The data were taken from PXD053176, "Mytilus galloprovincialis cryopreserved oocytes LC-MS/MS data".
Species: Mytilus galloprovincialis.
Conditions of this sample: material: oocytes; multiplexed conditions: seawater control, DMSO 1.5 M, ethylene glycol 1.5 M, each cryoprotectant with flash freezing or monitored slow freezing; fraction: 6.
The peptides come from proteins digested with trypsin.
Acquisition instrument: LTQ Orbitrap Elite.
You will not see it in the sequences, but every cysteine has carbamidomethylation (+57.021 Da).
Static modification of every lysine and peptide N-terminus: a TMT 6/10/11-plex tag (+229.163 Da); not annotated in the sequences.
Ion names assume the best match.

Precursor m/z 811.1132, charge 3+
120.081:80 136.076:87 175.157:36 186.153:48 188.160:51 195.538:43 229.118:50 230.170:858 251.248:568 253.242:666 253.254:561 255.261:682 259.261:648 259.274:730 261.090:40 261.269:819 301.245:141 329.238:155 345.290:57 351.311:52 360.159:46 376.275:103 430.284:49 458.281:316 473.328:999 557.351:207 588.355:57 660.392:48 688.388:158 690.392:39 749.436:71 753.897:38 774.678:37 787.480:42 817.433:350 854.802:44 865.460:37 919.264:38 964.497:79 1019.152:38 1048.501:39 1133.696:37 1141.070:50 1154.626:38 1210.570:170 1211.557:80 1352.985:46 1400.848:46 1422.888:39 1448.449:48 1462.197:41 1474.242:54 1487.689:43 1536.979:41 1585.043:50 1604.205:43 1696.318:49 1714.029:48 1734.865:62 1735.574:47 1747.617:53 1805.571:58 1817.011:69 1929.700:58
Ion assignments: 376.275 is y1 +K; 473.328 is y2 +P; 588.355 is y3 +D; 329.238 is b1 +V; 458.281 is b2 +E; 557.351 is b3 +V; 688.388 is b4 +M; 817.433 is b5 +E; 964.497 is b6 +F; 1210.570 is b8 +MD; 301.245 is a1; 430.284 is a2; 660.392 is a4; 360.159 is int EVM; 749.436 is int DYLK; 120.081 is F immonium; 136.076 is Y immonium; 230.170 is intact tag
Potential peptides:
1. VEVMEFMDYLKDPK (very high)
Modified residues: only the fixed ones | Formula: C103[13C]12H182N19[15N]3O30S2 | Monoisotopic mass: 2430.3147 Da | Matched intensity: 38% | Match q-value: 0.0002 | Protein's organism: Mytilus galloprovincialis